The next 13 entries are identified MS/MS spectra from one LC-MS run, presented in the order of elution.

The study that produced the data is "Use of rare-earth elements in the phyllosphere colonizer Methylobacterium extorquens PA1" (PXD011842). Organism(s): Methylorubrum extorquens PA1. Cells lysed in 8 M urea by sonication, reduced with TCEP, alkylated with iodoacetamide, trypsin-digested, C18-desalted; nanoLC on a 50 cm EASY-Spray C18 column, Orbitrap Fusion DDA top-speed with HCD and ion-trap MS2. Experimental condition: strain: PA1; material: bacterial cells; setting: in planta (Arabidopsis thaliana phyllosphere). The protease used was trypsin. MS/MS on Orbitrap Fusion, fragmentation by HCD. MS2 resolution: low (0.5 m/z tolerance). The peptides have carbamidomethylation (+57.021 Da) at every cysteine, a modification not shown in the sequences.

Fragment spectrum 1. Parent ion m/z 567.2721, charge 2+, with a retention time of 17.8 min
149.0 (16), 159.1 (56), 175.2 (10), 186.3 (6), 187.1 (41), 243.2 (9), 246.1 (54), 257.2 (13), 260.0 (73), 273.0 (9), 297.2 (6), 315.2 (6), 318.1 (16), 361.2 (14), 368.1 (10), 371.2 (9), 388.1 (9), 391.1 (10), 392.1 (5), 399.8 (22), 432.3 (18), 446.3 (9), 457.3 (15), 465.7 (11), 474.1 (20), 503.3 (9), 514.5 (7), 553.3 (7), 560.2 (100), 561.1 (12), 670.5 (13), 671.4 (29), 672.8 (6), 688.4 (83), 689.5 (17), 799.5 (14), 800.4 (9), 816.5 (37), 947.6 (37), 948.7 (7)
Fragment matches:
* 159.1 = a2
* 175.2 = y1
* 187.1 = b2
* 246.1 = y2
* 318.1 = b3
* 361.2 = y3
* 432.3 = y4
* 446.3 = b4
* 474.1 = y9^2
* 503.3 = y5
* 560.2 = y6
* 561.1 = y6 iso1
* 671.4 = y7-NH3
* 688.4 = y7
* 689.5 = y7 iso1
* 799.5 = y8-NH3
* 800.4 = y8-NH3 iso1
* 816.5 = y8
* 947.6 = y9
* 948.7 = y9 iso1
Best hit: SVMQQGAADAR, probability 99%
Modified residues: none
Neutral mass: 1132.530 Da

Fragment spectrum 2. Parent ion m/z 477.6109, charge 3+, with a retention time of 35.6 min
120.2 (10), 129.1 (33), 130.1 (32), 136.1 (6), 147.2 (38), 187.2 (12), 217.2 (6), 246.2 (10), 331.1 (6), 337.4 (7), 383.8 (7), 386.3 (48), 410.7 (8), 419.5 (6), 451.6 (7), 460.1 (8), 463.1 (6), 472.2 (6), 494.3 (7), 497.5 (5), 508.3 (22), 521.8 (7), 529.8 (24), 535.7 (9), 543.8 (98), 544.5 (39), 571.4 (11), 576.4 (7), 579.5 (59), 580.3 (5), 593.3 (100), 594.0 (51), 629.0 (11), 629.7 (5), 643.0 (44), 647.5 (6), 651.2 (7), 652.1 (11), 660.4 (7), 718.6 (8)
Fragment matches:
* 129.1 = y1-H2O
* 147.2 = y1
* 187.2 = a2
* 246.2 = y2
* 386.3 = b6^2
* 508.3 = b8^2
* 543.8 = b9^2
* 593.3 = b10^2
* 643.0 = b11^2
* 660.4 = y6
Best hit: TLRREDMLAVVK, probability 99%
Modified residues: none
Neutral mass: 1429.811 Da

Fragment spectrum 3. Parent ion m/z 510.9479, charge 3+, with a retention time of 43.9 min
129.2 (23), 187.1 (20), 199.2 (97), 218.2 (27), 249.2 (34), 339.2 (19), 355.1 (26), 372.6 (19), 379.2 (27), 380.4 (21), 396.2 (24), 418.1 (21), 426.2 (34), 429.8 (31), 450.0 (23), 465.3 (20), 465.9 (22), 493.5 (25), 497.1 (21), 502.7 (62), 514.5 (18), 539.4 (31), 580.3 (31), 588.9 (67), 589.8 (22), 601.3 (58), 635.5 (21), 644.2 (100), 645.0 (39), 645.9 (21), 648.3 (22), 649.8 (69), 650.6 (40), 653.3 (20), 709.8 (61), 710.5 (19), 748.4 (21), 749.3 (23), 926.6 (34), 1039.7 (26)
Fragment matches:
* 129.2 = y1-H2O
* 199.2 = a2
* 218.2 = y2
* 355.1 = y3 or b3
* 426.2 = y4
* 497.1 = b8^2
* 539.4 = y5
* 588.9 = y10^2 or b10^2
* 653.3 = y11^2
* 709.8 = y12^2
* 926.6 = y8
* 1039.7 = y9
Best hit: LLQHIEEEIAHAK, probability 99%
Modified residues: none
Neutral mass: 1529.822 Da

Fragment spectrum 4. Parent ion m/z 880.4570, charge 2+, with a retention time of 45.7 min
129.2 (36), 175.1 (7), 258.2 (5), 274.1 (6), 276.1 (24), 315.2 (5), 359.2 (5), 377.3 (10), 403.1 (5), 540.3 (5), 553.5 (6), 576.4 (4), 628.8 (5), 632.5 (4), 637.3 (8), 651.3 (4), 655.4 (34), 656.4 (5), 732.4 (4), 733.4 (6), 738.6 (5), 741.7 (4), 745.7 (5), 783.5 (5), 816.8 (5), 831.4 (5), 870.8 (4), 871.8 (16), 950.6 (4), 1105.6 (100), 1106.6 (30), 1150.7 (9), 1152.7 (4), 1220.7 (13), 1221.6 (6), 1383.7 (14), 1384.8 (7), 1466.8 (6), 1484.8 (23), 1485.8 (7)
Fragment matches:
* 175.1 = y1
* 258.2 = b2-H2O
* 274.1 = y2
* 276.1 = b2
* 359.2 = b3-H2O
* 377.3 = b3
* 540.3 = b4
* 553.5 = y9^2
* 637.3 = b5-H2O
* 651.3 = y5
* 655.4 = b5
* 656.4 = b5 iso1
* 871.8 = precursor-H2O^2
* 1105.6 = y9
* 1106.6 = y9 iso1
* 1220.7 = y10
* 1221.6 = y10 iso1
* 1383.7 = y11
* 1384.8 = y11 iso1
* 1466.8 = y12-H2O
* 1484.8 = y12
* 1485.8 = y12 iso1
Best hit: FKTYDPQTQTYIVR, probability 99%
Modified residues: none
Neutral mass: 1758.899 Da

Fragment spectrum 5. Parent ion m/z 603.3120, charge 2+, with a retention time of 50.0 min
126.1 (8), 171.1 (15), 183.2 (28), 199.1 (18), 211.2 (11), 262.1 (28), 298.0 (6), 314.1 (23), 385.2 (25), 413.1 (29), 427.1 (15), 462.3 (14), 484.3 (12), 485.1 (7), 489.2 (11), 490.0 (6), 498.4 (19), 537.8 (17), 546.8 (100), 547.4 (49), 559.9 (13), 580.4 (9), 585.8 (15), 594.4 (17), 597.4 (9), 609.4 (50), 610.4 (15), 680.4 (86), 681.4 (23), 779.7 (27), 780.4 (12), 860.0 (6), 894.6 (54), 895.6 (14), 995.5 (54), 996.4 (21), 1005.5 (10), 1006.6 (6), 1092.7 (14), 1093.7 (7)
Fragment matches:
* 183.2 = a2
* 211.2 = b2
* 262.1 = y2
* 427.1 = b4
* 462.3 = y4
* 498.4 = y9^2 or a5
* 537.8 = y10-H2O^2
* 546.8 = y10^2
* 594.4 = precursor-H2O^2
* 597.4 = b6
* 609.4 = y5
* 610.4 = y5 iso1
* 680.4 = y6
* 681.4 = y6 iso1
* 894.6 = y8
* 895.6 = y8 iso1
* 995.5 = y9
* 996.4 = y9 iso1
* 1092.7 = y10
* 1093.7 = y10 iso1
Best hit: IPTDVAFAESR, probability 99%
Modified residues: none
Neutral mass: 1204.609 Da

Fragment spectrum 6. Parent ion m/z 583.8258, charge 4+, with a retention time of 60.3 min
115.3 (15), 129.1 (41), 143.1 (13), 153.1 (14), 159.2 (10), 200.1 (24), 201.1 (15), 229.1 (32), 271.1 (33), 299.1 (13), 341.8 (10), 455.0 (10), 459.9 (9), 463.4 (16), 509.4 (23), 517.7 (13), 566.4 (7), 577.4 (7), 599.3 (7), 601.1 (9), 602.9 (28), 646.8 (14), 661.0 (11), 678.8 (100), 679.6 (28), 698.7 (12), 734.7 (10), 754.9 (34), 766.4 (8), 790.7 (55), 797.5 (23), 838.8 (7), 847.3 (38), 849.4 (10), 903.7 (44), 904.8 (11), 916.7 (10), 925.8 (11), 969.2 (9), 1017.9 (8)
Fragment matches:
* 115.3 = a2
* 143.1 = b2
* 200.1 = b3
* 299.1 = b4
* 463.4 = y8^2
* 509.4 = b6-H2O
* 577.4 = y10^2
* 602.9 = y16^3
* 646.8 = b13^2 or y17^3
* 678.8 = y18^3
* 698.7 = y12^2
* 754.9 = y13^2
* 790.7 = y14^2
* 797.5 = y7
* 847.3 = y15^2
* 903.7 = y16^2
* 925.8 = y8
* 969.2 = y17^2
* 1017.9 = y18^2
Best hit: AAGVPMIIAINKIDKPDANPQR, probability 99%
Modified residues: none
Neutral mass: 2331.274 Da

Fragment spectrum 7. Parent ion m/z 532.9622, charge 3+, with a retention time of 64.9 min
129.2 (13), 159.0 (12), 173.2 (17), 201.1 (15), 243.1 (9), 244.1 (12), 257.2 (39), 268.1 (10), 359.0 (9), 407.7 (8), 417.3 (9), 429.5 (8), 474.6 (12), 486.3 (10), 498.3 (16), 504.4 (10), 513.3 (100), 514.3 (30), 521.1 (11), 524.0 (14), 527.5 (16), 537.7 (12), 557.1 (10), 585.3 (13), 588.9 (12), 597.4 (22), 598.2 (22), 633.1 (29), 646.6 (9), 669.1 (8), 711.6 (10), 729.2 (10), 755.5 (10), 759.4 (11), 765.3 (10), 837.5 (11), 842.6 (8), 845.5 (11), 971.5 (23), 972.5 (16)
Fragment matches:
* 173.2 = b2
* 257.2 = y5^2
* 359.0 = y3
* 486.3 = b9^2
* 513.3 = y5
* 514.3 = y5 iso1
* 521.1 = y10^2
* 557.1 = b5
* 585.3 = y11^2
* 755.5 = y7
* 842.6 = b8
* 971.5 = b9
* 972.5 = b9 iso1
Best hit: DGRVEITAELPGLAR, probability 99%
Modified residues: none
Neutral mass: 1595.865 Da

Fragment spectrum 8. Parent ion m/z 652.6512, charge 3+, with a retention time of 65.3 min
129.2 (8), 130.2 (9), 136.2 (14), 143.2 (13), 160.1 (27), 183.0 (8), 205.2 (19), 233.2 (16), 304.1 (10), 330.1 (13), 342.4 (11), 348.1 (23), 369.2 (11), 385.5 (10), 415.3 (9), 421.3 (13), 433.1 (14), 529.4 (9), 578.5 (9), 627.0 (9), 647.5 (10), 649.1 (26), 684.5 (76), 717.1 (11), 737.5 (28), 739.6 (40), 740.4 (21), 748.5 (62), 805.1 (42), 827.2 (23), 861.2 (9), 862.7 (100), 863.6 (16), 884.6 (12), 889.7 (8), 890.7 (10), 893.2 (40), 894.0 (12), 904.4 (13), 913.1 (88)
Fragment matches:
* 136.2 = imm(Y)
* 205.2 = a2
* 233.2 = b2
* 348.1 = b3
* 433.1 = y11^3 or a4
* 529.4 = y5-H2O
* 649.1 = y11^2
* 684.5 = y12^2
* 739.6 = y13-H2O^2
* 748.5 = y13^2
* 805.1 = y14^2
* 862.7 = y15^2
* 889.7 = y8
* 913.1 = y16^2
Best hit: MTDLQAEYDRVSGELTK, probability 90%
Modified residues: none
Neutral mass: 1954.932 Da

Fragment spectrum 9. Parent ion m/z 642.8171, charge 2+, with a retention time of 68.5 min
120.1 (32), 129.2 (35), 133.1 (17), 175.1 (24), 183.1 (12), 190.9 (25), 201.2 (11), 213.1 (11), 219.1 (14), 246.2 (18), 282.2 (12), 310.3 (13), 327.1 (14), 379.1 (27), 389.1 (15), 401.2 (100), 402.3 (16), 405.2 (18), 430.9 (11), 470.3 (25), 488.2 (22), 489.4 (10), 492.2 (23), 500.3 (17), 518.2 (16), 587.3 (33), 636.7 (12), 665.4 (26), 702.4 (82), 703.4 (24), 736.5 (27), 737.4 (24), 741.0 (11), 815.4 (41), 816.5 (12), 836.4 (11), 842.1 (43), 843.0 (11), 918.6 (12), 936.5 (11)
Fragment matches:
* 175.1 = y1
* 183.1 = a2
* 282.2 = a3
* 310.3 = b3
* 401.2 = y3
* 402.3 = y3 iso1
* 470.3 = b4
* 488.2 = y8^2
* 500.3 = y4
* 587.3 = y5
* 702.4 = y6
* 703.4 = y6 iso1
* 815.4 = y7
* 816.5 = y7 iso1
Best hit: [-17.0265]-QVVCIDSVPER, probability 99%
Modified residues: cyclisation to pyroglutamate on the N-terminus
Neutral mass: 1283.620 Da

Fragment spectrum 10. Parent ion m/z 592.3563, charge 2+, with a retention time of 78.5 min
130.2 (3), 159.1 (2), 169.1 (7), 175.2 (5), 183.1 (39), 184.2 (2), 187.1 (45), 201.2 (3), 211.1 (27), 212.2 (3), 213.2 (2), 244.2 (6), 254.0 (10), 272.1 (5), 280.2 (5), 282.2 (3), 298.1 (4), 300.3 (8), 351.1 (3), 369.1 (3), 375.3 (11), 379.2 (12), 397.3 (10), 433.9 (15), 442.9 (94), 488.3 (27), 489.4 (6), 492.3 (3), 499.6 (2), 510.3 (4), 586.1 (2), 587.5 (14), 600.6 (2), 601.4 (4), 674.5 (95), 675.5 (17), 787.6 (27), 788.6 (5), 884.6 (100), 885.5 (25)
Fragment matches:
* 159.1 = a2
* 169.1 = b2-H2O
* 175.2 = y1
* 187.1 = b2
* 282.2 = b3-H2O
* 300.3 = b3
* 375.3 = y3
* 379.2 = b4-H2O
* 397.3 = b4
* 433.9 = y8-H2O^2
* 442.9 = y8^2
* 488.3 = y4
* 489.4 = y4 iso1
* 492.3 = b5-H2O
* 510.3 = b5
* 587.5 = y5
* 674.5 = y6
* 675.5 = y6 iso1
* 787.6 = y7
* 788.6 = y7 iso1
* 884.6 = y8
* 885.5 = y8 iso1
Best hit: EGIPLSVISLR, probability 99%
Modified residues: none
Neutral mass: 1182.698 Da

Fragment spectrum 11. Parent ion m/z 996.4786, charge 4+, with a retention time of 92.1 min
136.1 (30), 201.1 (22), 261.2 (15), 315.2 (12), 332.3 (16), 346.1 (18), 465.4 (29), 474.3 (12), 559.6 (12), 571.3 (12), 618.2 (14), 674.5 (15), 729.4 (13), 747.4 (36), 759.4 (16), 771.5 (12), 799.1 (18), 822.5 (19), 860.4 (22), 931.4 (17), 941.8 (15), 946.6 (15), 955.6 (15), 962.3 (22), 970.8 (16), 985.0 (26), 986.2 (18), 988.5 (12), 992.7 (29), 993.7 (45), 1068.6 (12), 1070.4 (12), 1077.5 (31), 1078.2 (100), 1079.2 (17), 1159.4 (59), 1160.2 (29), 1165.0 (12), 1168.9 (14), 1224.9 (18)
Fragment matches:
* 136.1 = imm(Y)
* 201.1 = b2
* 315.2 = y3-NH3
* 332.3 = y3
* 346.1 = b3-H2O
* 465.4 = b4
* 674.5 = y6
* 729.4 = b7-H2O
* 747.4 = b7
* 860.4 = y7
* 931.4 = y8
* 993.7 = y19^2
* 1068.6 = y21-H2O^2
* 1077.5 = y21^2
* 1159.4 = y22^2
* 1224.9 = y23^2
Best hit: VTYTPGQPYVGATLSMYPAPGSHGGMGNFIAWDNLQGK, probability 90%
Modified residues: none
Neutral mass: 3981.885 Da

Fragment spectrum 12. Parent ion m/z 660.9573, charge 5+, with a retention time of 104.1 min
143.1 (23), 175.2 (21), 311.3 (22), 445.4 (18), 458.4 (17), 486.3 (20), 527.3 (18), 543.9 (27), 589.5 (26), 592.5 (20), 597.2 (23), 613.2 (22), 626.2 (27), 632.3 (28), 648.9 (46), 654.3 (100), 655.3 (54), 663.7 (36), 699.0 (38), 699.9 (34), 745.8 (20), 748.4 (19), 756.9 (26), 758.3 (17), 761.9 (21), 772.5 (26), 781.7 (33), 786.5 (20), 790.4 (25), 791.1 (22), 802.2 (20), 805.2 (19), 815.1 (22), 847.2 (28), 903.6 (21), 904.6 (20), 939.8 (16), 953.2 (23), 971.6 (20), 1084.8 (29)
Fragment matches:
* 175.2 = y1
* 527.3 = y5-NH3
* 592.5 = y11^2 or y18-H2O^3
* 632.3 = y19^3
* 663.7 = y13^2
* 699.0 = y14^2
* 748.4 = y15^2
* 786.5 = y7
* 790.4 = b14^2
* 805.2 = y16^2
* 847.2 = b15^2
* 903.6 = b16^2
* 953.2 = b17^2
* 971.6 = y9
* 1084.8 = y10
Best hit: M[+15.9949]NIPVFHDDQHGTAIIVAAAVLNALELAGKR, probability 90%
Modified residues: oxidation on M1
Neutral mass: 3299.750 Da

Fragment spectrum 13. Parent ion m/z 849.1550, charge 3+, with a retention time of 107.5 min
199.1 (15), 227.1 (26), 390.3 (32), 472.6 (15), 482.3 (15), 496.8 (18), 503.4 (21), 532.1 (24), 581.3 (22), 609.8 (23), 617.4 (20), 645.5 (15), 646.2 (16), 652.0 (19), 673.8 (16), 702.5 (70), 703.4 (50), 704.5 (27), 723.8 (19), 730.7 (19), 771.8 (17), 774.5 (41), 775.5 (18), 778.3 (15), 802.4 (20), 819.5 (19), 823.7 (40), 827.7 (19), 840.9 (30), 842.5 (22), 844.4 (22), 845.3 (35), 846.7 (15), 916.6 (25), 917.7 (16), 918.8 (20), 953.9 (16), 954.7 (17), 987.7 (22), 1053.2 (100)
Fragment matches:
* 390.3 = y4
* 482.3 = b10^2
* 503.4 = y5
* 532.1 = b11^2
* 581.3 = b12^2
* 645.5 = b14^2
* 702.5 = b7-H2O
* 703.4 = y7
* 704.5 = y7 iso1
* 723.8 = b16^2
* 774.5 = y8
* 775.5 = y8 iso1
* 827.7 = y19^2
* 916.6 = y10
* 917.7 = y10 iso1
* 987.7 = y11
Best hit: GTLHPLTTAAVVAGVGLAAAASLLGGTR, probability 90%
Modified residues: none
Neutral mass: 2544.443 Da